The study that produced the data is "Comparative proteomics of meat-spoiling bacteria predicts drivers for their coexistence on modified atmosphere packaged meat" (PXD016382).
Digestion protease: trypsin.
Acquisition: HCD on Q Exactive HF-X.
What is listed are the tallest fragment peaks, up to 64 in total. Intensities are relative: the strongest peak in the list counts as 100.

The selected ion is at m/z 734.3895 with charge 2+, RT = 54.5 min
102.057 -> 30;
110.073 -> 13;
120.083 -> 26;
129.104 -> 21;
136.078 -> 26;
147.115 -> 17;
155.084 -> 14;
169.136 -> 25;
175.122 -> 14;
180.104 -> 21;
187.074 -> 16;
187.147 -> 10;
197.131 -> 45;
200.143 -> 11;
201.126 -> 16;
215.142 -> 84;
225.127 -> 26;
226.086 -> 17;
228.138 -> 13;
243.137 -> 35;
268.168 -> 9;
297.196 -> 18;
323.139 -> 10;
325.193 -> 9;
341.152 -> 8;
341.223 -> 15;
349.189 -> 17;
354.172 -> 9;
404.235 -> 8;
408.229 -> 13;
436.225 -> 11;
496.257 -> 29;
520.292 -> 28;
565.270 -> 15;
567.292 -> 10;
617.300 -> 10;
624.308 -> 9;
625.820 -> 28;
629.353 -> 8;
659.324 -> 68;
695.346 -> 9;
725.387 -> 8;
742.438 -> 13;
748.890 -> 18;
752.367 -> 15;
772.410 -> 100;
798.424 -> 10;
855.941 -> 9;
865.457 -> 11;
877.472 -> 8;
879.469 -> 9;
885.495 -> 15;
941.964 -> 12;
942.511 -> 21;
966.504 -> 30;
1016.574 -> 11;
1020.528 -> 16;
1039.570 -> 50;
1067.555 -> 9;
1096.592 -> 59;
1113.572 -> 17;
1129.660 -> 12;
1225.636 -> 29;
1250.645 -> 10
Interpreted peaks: 102.057: a1, 120.083: immonium F, 136.078: immonium Y, 155.084: internal GP, 175.122: y1, 187.074: internal EG, 215.142: a2, 225.127: b2-H2O, 243.137: b2, 268.168: internal PGI, 325.193: internal GPGI, 341.152: internal EGPG, 349.189: y3, 354.172: b3-H2O, 496.257: y4, 520.292: y9^2, 565.270: b6-H2O, 659.324: y5, 725.387: parent-H2O^2, 772.410: y6, 885.495: y7, 942.511: y8, 1039.570: y9, 1096.592: y10, 1225.636: y11
Likeliest peptide: ELEGPGIIYFSSR 99%
PTMs: none | Elemental formula: C67H102N16O21 | Calculated monoisotopic mass: 1466.7405 Da | Explained intensity: 57% | Backbone bonds with an ion: 10 of 12 | Protein match: ATP-dependent DNA helicase RecQ (BTBSAS_110092, A0A1D2LUS6) | Location: 224-236 | Organism: Brochothrix thermosphacta | Order not shown by the fragments: E1-L2